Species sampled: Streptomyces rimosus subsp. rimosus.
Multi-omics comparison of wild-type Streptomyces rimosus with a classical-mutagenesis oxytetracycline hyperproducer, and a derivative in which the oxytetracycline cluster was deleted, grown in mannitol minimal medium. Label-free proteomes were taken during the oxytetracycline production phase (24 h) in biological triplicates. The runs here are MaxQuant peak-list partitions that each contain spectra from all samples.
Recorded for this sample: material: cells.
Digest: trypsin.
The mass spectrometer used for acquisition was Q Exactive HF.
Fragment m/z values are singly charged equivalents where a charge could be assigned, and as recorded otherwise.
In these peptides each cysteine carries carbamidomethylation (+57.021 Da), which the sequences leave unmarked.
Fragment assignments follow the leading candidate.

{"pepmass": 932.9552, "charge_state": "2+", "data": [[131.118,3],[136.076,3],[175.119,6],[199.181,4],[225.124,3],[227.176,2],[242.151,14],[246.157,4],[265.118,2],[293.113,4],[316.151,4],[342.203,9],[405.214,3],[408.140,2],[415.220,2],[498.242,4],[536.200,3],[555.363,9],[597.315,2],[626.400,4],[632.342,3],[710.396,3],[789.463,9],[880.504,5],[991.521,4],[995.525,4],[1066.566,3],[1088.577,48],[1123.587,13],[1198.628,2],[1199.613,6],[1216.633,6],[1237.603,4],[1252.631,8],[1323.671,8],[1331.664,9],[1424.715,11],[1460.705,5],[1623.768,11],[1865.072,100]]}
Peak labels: 136.076 is imm. Y, 175.119 is y1, 225.124 is b2-NH3, 242.151 is b2, 265.118 is YE-CO internal, 293.113 is YE internal, 405.214 is b3, 408.140 is YED internal, 536.200 is QYED internal, 555.363 is y5, 626.400 is y6, 789.463 is y7, 991.521 is y9, 1088.577 is y10, 1198.628 is y11-H2O, 1199.613 is y11-NH3, 1216.633 is y11, 1331.664 is y12, 1460.705 is y13, 1623.768 is y14
Proposed sequence: IQYEDQPSDYAPVALR 0.98
Mods: none
Molecular formula: C83H125N21O28
Calculated mass: 1863.9003 Da
Mass error: -2.4 ppm
Protein match: DUF8094 domain-containing protein (SRIMR7_29545, A0ABY3Z918)
Location: 202-217
Observed mass: 1863.896 Da
Residues the ladder does not order: I1-Q2, S8-D9, P12-L15